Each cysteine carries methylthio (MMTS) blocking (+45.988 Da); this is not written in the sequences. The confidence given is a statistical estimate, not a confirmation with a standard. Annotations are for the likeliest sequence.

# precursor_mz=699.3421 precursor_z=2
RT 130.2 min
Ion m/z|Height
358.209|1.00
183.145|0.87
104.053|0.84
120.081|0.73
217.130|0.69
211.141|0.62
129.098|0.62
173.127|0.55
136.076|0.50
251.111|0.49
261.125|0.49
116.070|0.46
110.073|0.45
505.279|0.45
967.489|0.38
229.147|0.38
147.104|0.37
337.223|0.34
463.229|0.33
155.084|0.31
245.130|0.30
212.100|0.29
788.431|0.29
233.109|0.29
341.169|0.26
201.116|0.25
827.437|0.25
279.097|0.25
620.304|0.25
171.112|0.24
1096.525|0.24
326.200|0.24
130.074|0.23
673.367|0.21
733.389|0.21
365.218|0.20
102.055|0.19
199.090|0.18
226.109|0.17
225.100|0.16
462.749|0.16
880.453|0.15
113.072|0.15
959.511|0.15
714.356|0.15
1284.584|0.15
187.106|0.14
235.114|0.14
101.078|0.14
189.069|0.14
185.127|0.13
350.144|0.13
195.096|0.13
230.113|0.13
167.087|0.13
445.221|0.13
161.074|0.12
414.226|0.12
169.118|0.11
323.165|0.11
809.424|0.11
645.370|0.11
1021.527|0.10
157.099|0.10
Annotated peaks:
mz,ion
102.055,E immonium
104.053,M immonium
120.081,F immonium
171.112,b2
358.209,y3
505.279,y4
620.304,y5
733.389,y6
880.453,y7
967.489,y8
1096.525,y9
1284.584,y11
Match: LGMESFLDFPNK, high, 99%
Modifications: none; Intensity explained: 26%; Residues whose order the peaks leave open: P10-K12

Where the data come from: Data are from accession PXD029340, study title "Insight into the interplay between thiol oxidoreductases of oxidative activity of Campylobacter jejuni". The sample was obtained from Campylobacter jejuni subsp. jejuni 81116. Conditions of this sample: strain: 81116; genome: CP000814; material: cells; extract: periplasmic proteins (osmotic shock, TCA precipitation); medium: BHI with 5% fetal bovine serum; time: 16-18 h; setting: microaerobic, 37 °C. The proteins were cleaved with trypsin. Recorded on Q Exactive.